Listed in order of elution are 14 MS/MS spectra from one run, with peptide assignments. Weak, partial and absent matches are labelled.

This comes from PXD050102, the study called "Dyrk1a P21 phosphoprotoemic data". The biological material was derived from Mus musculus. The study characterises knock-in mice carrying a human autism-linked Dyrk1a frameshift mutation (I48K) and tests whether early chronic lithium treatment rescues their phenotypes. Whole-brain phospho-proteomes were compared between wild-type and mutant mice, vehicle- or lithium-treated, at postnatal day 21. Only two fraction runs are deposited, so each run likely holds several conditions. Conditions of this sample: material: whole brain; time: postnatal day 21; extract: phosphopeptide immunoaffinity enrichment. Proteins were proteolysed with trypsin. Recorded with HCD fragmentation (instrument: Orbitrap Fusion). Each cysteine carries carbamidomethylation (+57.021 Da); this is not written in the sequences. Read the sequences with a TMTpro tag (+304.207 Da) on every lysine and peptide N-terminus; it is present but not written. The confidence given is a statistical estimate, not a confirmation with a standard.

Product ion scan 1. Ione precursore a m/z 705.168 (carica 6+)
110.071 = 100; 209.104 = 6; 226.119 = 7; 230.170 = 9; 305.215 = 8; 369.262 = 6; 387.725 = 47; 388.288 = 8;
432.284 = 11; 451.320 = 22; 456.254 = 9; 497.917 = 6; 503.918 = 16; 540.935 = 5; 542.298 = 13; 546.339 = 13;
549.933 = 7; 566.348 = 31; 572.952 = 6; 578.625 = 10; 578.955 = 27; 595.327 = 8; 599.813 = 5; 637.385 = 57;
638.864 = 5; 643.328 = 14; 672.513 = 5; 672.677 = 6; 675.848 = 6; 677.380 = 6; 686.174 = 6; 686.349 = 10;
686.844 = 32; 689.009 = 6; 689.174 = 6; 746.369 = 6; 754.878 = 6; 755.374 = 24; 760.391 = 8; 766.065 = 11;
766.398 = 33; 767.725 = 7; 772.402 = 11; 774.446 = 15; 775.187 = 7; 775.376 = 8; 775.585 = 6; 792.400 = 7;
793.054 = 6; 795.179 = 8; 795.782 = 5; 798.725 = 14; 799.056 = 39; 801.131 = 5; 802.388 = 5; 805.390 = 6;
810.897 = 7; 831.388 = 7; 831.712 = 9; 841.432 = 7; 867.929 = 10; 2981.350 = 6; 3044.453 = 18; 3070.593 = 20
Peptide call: KGS(+79.97)LDSDNDDEKDPQHS(+79.97)SN(+0.98)ATHHADK (0.85); or something unlisted (0.15)
Modifications: phosphorylation on S3, phosphorylation on S17 and deamidation on N19 | Monoisotopic mass: 4224.9744 Da | Matched intensity: 45% | Protein match: Anion exchange protein (Slc4a4, E9Q8N8) | Measured neutral mass: 4224.964 Da | Order taken from the database: G2-D5, S6-D9, D10-S17, A20-T21
Peak assignments: H immonium = 110.071, y3 = 637.385, y4++ = 387.725, y2 = 566.348, y1 = 451.320, y4 = 774.446, y9++ = 643.328, y7++ = 542.298, b5-H3PO4++ = 546.339, b3-H3PO4++ = 432.284, y5++ = 456.254, cleaved tag = 305.215, b5++ = 595.327, b9++ = 810.897, int. PQ = 226.119, int. HA = 209.104, b1++ = 369.262, y11-H3PO4++ = 746.369, int. DEK = 677.380, y8++ = 599.813

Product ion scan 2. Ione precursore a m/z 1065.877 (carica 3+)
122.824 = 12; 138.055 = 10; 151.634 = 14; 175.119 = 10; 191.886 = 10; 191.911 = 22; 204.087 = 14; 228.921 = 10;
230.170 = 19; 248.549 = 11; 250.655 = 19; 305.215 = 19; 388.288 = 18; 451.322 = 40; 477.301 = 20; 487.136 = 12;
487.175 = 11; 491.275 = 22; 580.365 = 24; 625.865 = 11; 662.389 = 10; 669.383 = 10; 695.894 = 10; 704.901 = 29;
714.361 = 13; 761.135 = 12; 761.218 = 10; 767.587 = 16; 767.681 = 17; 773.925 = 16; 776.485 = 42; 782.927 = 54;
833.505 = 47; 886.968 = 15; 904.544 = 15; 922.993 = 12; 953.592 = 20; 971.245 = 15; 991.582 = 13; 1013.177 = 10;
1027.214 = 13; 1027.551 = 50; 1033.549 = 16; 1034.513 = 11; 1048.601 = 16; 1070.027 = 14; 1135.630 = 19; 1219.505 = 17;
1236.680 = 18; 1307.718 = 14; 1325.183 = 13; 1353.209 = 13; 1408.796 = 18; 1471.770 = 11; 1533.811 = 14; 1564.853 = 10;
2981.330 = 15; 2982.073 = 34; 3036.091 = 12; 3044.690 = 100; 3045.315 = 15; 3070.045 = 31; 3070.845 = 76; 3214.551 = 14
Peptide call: SEKPAQ(+0.98)S(+79.97)ASSPEATSGSAGPVEK (0.90)
Modifications: deamidation on Q6 and phosphorylation on S7 | Monoisotopic mass: 3194.6166 Da | Matched intensity: 32% | Protein match: Histone-lysine N-methyltransferase NSD3 (Nsd3, Q6P2L6) | Measured neutral mass: 3194.609 Da | Order taken from the database: S1-K3, P4-Q6, S7-S10, P11-E12, P20-V21
Peak assignments: b10-H3PO4++ = 782.927, y5 = 833.505, y4 = 776.485, y1 = 451.322, y2 = 580.365, b3 = 953.592, b3++ = 477.301, cleaved tag = 305.215, y9 = 1135.630, y10 = 1236.680, y8 = 1048.601, y6 = 904.544, y13 = 1533.811, y11 = 1307.718, y7 = 991.582, b6++ = 625.865, b8-H3PO4++ = 695.894, b10-H3PO4 = 1564.853

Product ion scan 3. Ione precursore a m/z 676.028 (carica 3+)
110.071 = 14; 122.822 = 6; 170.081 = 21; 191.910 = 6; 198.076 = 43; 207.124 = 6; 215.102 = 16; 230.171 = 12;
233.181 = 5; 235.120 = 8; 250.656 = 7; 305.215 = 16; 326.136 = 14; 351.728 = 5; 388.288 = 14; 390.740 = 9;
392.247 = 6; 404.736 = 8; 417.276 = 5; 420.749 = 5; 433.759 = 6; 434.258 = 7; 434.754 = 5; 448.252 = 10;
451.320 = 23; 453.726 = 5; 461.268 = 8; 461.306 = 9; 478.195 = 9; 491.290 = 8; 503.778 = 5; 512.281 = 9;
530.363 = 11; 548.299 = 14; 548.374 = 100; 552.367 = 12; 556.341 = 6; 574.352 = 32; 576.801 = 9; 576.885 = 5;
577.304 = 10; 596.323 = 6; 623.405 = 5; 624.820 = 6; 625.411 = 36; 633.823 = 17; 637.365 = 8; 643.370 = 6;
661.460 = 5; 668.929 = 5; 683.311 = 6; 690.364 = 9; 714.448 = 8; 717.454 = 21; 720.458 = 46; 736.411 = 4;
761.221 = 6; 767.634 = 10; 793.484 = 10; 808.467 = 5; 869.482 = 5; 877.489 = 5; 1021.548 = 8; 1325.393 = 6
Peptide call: SS(+79.97)LPHSQENLPK picked at isotope +1 (0.95)
Modifications: phosphorylation on S2 | Monoisotopic mass: 2024.0589 Da | Matched intensity: 38% | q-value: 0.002 | Protein match: Interferon regulatory factor 3 (Irf3, P70671) | Measured neutral mass: 2025.062 Da (M+1 peak) | Order taken from the database: S2-H5, S6-N9
Peak assignments: y2 = 548.374, b3-H3PO4 = 574.352, y1 = 451.320, b9-H3PO4++ = 633.823, cleaved tag = 305.215, H immonium = 110.071, y2-H2O = 530.363, b6-H3PO4++ = 448.252, b8-H3PO4++ iso1 = 577.304, b8-H3PO4++ = 576.801, b10-H3PO4++ = 690.364, b7-H3PO4++ = 512.281, b2-H3PO4 = 461.268, b5-H3PO4++ = 404.736, b1 = 392.247, y3 = 661.460, b5++ = 453.726, b5-H3PO4 = 808.467

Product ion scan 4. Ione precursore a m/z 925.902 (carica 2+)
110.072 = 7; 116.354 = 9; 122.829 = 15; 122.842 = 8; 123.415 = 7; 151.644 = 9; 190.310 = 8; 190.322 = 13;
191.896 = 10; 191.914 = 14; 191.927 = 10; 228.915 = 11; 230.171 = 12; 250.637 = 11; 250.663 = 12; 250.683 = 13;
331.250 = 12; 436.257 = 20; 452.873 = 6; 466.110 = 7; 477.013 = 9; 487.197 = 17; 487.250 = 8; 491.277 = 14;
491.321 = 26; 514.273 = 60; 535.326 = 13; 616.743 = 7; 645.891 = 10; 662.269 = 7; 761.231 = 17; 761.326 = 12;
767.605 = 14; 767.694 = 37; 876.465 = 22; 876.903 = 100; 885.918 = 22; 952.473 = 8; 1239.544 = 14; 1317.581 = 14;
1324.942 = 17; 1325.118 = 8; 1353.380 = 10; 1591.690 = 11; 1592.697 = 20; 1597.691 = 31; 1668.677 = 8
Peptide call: MVCAGESMS(+79.97)PGQGR (0.50); or MVCAGES(+79.97)MSPGQGR (0.10); or something unlisted (0.40)
The site of the modification is ambiguous.
Measured neutral mass: 1849.789 Da
Peak assignments, taking the likeliest candidate: prec-H3PO4++ = 876.903, y5 = 514.273, b1 = 436.257, y13-H3PO4 = 1317.581, b9-H3PO4 = 1239.544, b2 = 535.326, b6 = 952.473

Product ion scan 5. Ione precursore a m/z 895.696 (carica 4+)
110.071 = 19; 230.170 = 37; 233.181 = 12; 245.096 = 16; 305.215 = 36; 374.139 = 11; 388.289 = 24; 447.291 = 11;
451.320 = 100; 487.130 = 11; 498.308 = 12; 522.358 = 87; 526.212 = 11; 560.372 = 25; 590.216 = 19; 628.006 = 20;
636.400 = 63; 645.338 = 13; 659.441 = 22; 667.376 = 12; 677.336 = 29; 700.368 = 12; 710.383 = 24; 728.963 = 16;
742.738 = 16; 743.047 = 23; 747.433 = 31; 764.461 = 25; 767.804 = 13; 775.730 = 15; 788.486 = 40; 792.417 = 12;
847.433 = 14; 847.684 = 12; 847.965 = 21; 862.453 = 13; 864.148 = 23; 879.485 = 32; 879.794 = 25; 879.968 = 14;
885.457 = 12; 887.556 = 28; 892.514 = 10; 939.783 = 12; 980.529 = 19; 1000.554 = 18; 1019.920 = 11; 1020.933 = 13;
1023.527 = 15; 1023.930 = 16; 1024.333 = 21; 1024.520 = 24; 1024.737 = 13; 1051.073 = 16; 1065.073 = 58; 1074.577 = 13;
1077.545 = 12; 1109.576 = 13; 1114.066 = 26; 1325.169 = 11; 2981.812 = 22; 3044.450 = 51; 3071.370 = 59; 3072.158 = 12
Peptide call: AALVEVHKS(+79.97)EESEEPM(+15.99)ETDQNAK (0.95)
Modifications: phosphorylation on S9 and oxidation on M16 | Monoisotopic mass: 3578.7633 Da | Matched intensity: 56% | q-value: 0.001 | Protein match: Heat shock 70 kDa protein 4 (Hspa4, Q61316) | Measured neutral mass: 3578.755 Da | Specificity: one end was not made by the enzyme | Order taken from the database: A1-A2, H7-K8, S9-E11, S12-E14, P15-M16
Peak assignments: y1 = 451.320, y2 = 522.358, y3 = 636.400, b14-H3PO4++ = 1065.073, b5 = 788.486, cleaved tag = 305.215, y5 = 879.485, y4-NH3 = 747.433, y9++ = 677.336, b6 = 887.556, b14++ = 1114.066, b3 = 560.372, y4 = 764.461, b14+++ = 743.047, b4 = 659.441, b11+++ = 628.006, y6 = 980.529, H immonium = 110.071, int. PM(+15.99)ETD = 590.216, b13-H3PO4++ = 1000.554, int. PM(+15.99) = 245.096, b8++ = 728.963, y9-CH4SO++ = 645.338, y7 = 1109.576, y5-NH3 = 862.453, int. EPM(+15.99) = 374.139, b2 = 447.291, b11-H3PO4++ = 892.514

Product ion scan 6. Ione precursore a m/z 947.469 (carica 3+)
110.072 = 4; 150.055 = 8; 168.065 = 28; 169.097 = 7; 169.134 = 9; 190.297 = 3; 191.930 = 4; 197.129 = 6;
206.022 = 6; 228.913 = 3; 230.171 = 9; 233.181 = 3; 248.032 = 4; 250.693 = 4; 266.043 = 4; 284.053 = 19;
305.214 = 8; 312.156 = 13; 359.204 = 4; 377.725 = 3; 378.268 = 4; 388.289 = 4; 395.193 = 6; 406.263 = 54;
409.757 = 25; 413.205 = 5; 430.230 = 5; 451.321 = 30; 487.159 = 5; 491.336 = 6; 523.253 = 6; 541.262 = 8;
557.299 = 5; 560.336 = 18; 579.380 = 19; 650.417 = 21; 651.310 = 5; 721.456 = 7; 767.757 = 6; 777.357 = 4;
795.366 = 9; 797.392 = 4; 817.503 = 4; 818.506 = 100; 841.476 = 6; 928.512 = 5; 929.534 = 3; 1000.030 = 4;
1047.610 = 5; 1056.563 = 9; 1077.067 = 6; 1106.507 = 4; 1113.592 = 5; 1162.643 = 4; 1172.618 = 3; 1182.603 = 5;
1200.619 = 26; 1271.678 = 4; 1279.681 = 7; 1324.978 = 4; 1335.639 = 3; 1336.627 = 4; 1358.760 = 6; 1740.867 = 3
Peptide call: TPGPPSSQGSPVDT(+79.97)QPAAQKDS (0.80); or TPGPPSSQGS(+79.97)PVDTQPAAQKDS (0.05); or TPGPPSSQGSPVDTQPAAQKDS(+79.97) (0.05)
The site of the modification is ambiguous.
Protein match: Synaptojanin-1 (Synj1, Q8CHC4) | Measured neutral mass: 2839.385 Da
Peak assignments, taking the likeliest candidate: b1 = 406.263, b10 = 1200.619, b3 = 560.336, int. PVD = 312.156, b8 = 1056.563, cleaved tag = 305.214, int. PGPPSS = 523.253, b6 = 841.476, b7 = 928.512, b9 = 1113.592, b10-H2O = 1182.603, a1 = 378.268, a10 = 1172.618

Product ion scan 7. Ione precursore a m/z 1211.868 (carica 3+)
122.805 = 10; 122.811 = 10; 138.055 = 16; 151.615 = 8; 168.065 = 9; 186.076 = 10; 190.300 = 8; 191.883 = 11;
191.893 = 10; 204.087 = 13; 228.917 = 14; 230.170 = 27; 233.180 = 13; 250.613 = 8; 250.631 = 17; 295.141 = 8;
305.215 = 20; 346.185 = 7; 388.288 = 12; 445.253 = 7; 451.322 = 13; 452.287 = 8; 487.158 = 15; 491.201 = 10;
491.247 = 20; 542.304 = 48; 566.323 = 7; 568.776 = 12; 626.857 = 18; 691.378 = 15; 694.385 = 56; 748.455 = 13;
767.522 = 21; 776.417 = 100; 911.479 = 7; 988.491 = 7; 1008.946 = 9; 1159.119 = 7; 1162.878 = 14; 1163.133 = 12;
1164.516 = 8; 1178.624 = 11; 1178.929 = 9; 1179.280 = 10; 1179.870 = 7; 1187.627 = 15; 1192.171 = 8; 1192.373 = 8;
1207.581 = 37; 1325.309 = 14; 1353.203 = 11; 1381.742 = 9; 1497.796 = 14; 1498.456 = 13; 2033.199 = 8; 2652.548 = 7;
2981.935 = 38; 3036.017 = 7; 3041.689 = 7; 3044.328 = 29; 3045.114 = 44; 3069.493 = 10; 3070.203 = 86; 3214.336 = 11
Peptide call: FGGQPCQGAPGSAPCGQAGDSWS(+79.97)PDPHPVGGGR picked at isotope +1 (0.50); or FGGQPCQGAPGSAPCGQAGDS(+79.97)WSPDPHPVGGGR picked at isotope +1 (0.20); or FGGQPCQGAPGS(+79.97)APCGQAGDSWSPDPHPVGGGR picked at isotope +1 (0.15)
The site of the modification is ambiguous.
Protein match: Protein FAM53B (Fam53b, Q8BGR5) | Measured neutral mass: 3632.582 Da (M+1 peak)
Peak assignments, taking the likeliest candidate: y8 = 776.417, b4 = 694.385, y6 = 542.304, b9 = 1207.581, cleaved tag = 305.215, y24-H3PO4++ = 1164.516, b1 = 452.287, y5 = 445.253, y4 = 346.185, y10 = 988.491, b3 = 566.323

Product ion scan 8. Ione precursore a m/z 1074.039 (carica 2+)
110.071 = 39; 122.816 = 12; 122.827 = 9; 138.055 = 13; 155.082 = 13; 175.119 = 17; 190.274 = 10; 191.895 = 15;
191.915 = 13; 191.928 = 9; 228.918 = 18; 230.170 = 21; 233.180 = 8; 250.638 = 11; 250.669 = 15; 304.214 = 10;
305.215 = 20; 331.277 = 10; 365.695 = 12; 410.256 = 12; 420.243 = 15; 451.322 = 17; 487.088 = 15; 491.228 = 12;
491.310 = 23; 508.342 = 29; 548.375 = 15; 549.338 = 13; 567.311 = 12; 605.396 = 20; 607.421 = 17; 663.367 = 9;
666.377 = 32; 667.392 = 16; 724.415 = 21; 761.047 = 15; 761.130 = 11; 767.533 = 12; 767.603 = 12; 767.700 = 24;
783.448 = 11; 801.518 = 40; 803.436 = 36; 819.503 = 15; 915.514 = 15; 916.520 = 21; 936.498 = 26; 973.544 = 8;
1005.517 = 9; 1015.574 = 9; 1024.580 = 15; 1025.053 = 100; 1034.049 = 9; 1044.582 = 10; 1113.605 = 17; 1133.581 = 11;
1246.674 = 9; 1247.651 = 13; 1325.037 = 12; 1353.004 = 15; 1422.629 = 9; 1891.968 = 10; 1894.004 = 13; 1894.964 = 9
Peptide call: DFVHLGAS(+79.97)PDTN(+0.98)GK (0.90)
Modifications: phosphorylation on S8 and deamidation on N12 | Monoisotopic mass: 2146.0593 Da | Matched intensity: 40% | Protein match: Interferon regulatory factor 3 (Irf3, P70671) | Measured neutral mass: 2146.063 Da | Order taken from the database: P9-D10, T11-N12
Peak assignments: prec-H3PO4++ = 1025.053, H immonium = 110.071, b4 = 803.436, b3 = 666.377, y2 = 508.342, y6 = 936.498, b5 = 916.520, y4 = 724.415, cleaved tag = 305.215, y1 = 451.322, b8-H3PO4 = 1113.605, b1 = 420.243, b2 = 567.311, y9-H3PO4 = 1133.581, b7 = 1044.582, y10-H3PO4 = 1246.674, y7-H3PO4 = 1005.517, b6 = 973.544

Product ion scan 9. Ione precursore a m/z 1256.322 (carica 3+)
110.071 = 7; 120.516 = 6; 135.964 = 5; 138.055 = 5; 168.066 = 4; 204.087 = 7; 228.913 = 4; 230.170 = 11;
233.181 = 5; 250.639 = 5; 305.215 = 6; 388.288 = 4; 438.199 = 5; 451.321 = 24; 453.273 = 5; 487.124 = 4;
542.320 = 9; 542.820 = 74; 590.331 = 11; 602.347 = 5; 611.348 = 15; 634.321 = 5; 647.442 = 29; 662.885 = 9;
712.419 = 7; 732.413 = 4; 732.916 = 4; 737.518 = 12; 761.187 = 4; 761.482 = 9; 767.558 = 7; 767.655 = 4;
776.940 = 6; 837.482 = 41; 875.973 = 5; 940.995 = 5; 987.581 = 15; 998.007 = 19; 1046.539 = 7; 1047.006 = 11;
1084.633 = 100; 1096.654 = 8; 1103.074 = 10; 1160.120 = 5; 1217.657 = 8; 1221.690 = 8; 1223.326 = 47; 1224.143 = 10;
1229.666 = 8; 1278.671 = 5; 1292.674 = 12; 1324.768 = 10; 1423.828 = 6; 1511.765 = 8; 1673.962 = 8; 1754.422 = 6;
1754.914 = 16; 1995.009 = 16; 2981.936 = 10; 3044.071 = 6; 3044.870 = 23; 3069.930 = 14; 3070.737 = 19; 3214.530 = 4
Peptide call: KTEEVEVES(+79.97)EEDPILEHPPENPVK picked at isotope +1 (0.99)
Modifications: phosphorylation on S9 | Monoisotopic mass: 3764.9219 Da | Matched intensity: 71% | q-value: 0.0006 | Protein match: Protein IMPACT (Impact, O55091) | Measured neutral mass: 3765.944 Da (M+1 peak) | Order taken from the database: T2-E4, V5-E6, S9-D12, P13-I14, L15-E16, P19-E20, P22-V23
Peak assignments: y7 = 1084.633, y7++ = 542.820, prec-H3PO4+++ = 1223.326, y12++ = 837.482, y3 = 647.442, y1 = 451.321, b12-H3PO4++ = 998.007, b12-H3PO4 = 1995.009, y6 = 987.581, y8++ = 611.348, b1 = 737.518, b17-H3PO4++ = 1292.674, int. PILEH = 590.331, b16-H3PO4++ = 1224.143, b14-H3PO4++ = 1103.074, b6 = 1324.768, b6++ = 662.885, y4 = 761.482, y12 = 1673.962, b4 = 1096.654, y8 = 1221.690, b7++ = 712.419, b13-H3PO4++ = 1046.539, H immonium = 110.071, cleaved tag = 305.215, b7 = 1423.828, b8++ = 776.940, int. PPEN = 438.199, int. PPENPV = 634.321, int. PILE = 453.273, b10-H3PO4++ = 875.973, y8-H2O++ = 602.347, y10++ iso1 = 732.916, y10++ = 732.413

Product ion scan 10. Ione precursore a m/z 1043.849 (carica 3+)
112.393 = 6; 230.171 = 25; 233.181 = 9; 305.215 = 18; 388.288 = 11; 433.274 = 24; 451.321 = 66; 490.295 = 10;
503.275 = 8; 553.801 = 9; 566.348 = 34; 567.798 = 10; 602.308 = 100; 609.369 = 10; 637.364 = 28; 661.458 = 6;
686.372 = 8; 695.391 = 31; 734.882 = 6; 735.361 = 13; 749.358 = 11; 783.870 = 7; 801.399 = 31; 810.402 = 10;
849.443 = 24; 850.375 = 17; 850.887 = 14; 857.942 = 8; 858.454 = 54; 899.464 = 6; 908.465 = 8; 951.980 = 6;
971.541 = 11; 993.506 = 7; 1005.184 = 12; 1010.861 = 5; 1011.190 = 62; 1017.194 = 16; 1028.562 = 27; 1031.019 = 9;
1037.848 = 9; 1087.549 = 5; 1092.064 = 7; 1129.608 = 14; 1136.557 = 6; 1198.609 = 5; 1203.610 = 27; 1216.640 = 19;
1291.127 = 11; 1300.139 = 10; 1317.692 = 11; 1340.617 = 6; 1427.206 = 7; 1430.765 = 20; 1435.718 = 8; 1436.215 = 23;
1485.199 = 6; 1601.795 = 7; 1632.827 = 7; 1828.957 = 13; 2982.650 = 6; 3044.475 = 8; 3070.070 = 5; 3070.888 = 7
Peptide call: QGFPDRESPVSDLTS(+79.97)TGLYQ(+0.98)DK (0.90)
Modifications: phosphorylation on S15 and deamidation on Q20 | Monoisotopic mass: 3128.5200 Da | Matched intensity: 67% | Protein match: Microtubule-associated protein 1B (Map1b, P14873) | Measured neutral mass: 3128.525 Da | Order taken from the database: P4-D5, S8-D12, L13-S15
Peak assignments: b8-H2O++ = 602.308, y1 = 451.321, prec-H3PO4+++ = 1011.190, y4 = 858.454, y2 = 566.348, y3 = 695.391, b12-H2O++ = 801.399, b3 = 637.364, b8-H2O = 1203.610, y6 = 1028.562, b1 = 433.274, b5 = 849.443, cleaved tag = 305.215, y7 = 1129.608, y5 = 971.541, b21-H3PO4++ = 1291.127, b7++ = 567.798, y21-H3PO4++ = 1300.139, b2 = 490.295, a3 = 609.369, b12++ = 810.402, b17-H3PO4++ = 1031.019, prec-H2O+++ = 1037.848, b13-H2O++ = 857.942, b14-H2O++ = 908.465, b6++ = 503.275, b12-H2O = 1601.795, y17-H3PO4++ = 1092.064, y21-NH3++ = 1340.617, b15-H3PO4++ = 951.980, b18-H3PO4++ = 1087.549

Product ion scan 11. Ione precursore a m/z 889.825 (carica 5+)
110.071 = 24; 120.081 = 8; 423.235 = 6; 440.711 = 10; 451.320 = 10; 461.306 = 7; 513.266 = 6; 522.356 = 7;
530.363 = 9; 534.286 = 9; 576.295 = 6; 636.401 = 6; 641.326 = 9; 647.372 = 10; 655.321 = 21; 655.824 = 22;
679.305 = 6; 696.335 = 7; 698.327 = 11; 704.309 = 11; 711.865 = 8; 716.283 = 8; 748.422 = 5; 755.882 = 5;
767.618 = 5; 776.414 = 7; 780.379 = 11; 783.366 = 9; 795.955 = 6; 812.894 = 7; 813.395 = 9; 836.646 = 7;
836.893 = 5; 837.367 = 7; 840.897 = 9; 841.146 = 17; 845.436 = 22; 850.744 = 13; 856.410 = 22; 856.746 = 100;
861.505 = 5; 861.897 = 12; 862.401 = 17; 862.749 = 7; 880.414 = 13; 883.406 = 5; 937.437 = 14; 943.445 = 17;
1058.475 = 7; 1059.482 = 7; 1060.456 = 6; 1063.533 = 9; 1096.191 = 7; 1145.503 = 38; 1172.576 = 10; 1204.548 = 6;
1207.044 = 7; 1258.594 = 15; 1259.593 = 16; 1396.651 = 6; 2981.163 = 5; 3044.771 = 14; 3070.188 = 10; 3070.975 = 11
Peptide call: S(+79.97)EDLSSGVPKPPAASILHSHSY(+79.97)SDEFGPSGTDFTR picked at isotope +1 (0.15); or S(+79.97)EDLSSGVPKPPAASILHSHS(+79.97)YSDEFGPSGTDFTR picked at isotope +1 (0.10); or S(+79.97)EDLSSGVPKPPAASILHSHSYS(+79.97)DEFGPSGTDFTR picked at isotope +1 (0.10); or S(+79.97)EDLSSGVPKPPAASILHS(+79.97)HSYSDEFGPSGTDFTR picked at isotope +1 (0.10); or something unlisted (0.55)
The site of the modification is ambiguous.
Measured neutral mass: 4444.089 Da (M+1 peak)
Peak assignments, taking the likeliest candidate: H immonium = 110.071, y8-H2O = 862.401, y9 = 937.437, y8 = 880.414, y8++ = 440.711, y7 = 783.366, F immonium = 120.081, b3 = 716.283, y6 = 696.335, b10-H3PO4++ = 795.955, y6-NH3 = 679.305, b7 = 1060.456, y3 = 423.235

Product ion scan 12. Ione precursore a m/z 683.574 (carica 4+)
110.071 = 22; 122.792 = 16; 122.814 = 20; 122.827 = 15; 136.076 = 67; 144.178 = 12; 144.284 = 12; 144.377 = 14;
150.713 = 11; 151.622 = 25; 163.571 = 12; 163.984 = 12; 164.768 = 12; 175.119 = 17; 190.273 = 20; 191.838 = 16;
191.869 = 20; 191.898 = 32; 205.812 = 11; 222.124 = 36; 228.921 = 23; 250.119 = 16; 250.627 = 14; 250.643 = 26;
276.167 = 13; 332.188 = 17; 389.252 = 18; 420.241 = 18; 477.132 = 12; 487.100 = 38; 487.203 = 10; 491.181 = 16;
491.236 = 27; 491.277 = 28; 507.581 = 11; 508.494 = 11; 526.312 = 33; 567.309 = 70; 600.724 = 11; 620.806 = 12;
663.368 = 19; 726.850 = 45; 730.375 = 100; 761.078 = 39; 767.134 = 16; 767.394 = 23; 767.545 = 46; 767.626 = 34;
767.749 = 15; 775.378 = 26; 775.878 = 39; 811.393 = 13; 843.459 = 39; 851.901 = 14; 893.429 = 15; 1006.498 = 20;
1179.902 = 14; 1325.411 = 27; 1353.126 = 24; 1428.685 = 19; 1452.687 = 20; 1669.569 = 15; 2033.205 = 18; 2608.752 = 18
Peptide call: DFYLATS(+79.97)PPDSFLDDHHLTR (0.85); or DFYLAT(+79.97)SPPDSFLDDHHLTR (0.15)
The site of the modification is ambiguous.
Modifications: phosphorylation on S7 | Monoisotopic mass: 2730.2652 Da | Matched intensity: 41% | Protein match: 5'-AMP-activated protein kinase catalytic subunit alpha-1 (Prkaa1, Q5EG47) | Measured neutral mass: 2730.267 Da | Order taken from the database: A5-S7, P9-D10, S11-F12
Peak assignments, taking the likeliest candidate: b3 = 730.375, b2 = 567.309, Y immonium = 136.076, y12++ = 726.850, b4 = 843.459, y13++ iso1 = 775.878, y4 = 526.312, y13++ = 775.378, H immonium = 110.071, y12 = 1452.687, y8 = 1006.498, y5 = 663.368, y3 = 389.252, b1 = 420.241, y1 = 175.119, y5++ = 332.188, y7 = 893.429, y2 = 276.167, y10++ = 620.806

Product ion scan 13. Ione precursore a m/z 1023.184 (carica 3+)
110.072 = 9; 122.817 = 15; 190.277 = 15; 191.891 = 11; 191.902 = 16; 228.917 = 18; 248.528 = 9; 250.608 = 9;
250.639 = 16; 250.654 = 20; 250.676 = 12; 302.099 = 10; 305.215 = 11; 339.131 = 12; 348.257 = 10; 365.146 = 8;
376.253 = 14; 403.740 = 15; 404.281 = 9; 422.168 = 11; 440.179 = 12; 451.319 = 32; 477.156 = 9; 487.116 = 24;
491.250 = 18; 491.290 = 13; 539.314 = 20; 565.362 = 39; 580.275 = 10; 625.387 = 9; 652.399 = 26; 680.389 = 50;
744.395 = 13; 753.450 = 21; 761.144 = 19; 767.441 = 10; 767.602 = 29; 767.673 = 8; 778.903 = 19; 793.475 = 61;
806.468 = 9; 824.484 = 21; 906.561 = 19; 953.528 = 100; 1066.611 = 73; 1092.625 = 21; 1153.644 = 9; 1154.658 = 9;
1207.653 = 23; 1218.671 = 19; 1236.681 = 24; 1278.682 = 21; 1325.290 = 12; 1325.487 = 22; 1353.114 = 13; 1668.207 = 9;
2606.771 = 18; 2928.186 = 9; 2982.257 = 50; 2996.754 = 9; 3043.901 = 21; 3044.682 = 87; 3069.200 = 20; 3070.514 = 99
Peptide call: AYLTAELST(+79.97)PDGSVADGEILDNK (0.85); or AYLTAELSTPDGS(+79.97)VADGEILDNK (0.15)
The site of the modification is ambiguous.
Modifications: phosphorylation on T9 | Monoisotopic mass: 3066.5295 Da | Matched intensity: 44% | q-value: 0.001 | Measured neutral mass: 3066.530 Da | Specificity: one end was not made by the enzyme | Order taken from the database: T9-V14, G17-E18
Peak assignments, taking the likeliest candidate: b6 = 953.528, b7 = 1066.611, y4 = 793.475, y3 = 680.389, y2 = 565.362, y1 = 451.319, b3 = 652.399, b9-H3PO4 = 1236.681, y8 = 1207.653, b5 = 824.484, b4 = 753.450, y9 = 1278.682, y7 = 1092.625, b2 = 539.314, y5 = 906.561, b1 = 376.253, cleaved tag = 305.215, int. DGE = 302.099, a1 = 348.257, b5-H2O = 806.468, b8 = 1153.644

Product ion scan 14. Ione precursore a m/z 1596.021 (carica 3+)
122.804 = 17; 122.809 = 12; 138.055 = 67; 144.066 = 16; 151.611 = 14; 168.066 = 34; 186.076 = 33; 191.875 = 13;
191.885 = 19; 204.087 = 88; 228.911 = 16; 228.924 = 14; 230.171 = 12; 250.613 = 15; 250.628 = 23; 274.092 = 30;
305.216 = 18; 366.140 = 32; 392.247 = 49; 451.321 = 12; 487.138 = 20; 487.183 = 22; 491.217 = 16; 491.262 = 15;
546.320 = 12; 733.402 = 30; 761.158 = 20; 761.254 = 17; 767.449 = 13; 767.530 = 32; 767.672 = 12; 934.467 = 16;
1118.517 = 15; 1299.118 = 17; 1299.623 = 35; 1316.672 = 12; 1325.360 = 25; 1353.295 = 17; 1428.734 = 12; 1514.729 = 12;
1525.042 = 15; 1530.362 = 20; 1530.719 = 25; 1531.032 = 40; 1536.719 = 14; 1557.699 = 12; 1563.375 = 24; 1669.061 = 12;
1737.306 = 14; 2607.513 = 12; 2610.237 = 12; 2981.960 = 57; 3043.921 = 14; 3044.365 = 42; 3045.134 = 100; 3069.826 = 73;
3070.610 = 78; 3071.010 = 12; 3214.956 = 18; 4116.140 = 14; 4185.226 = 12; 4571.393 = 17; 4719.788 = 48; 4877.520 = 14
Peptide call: SPGLCDDS(+79.97)PTSCFGVGS(+79.97)PEEERPTWEQPTATPDVFSGPAR picked at isotope +1 (0.30); or SPGLCDDS(+79.97)PTSCFGVGSPEEERPTWEQPTAT(+79.97)PDVFSGPAR picked at isotope +1 (0.15); or something unlisted (0.55)
The site of the modification is ambiguous.
Measured neutral mass: 4785.041 Da (M+1 peak)
Peak assignments, taking the likeliest candidate: b1 = 392.247, y23++ iso1 = 1299.623, y7 = 733.402, cleaved tag = 305.216, y23++ = 1299.118, b6 = 934.467, b8-H3PO4 = 1118.517, b3 = 546.320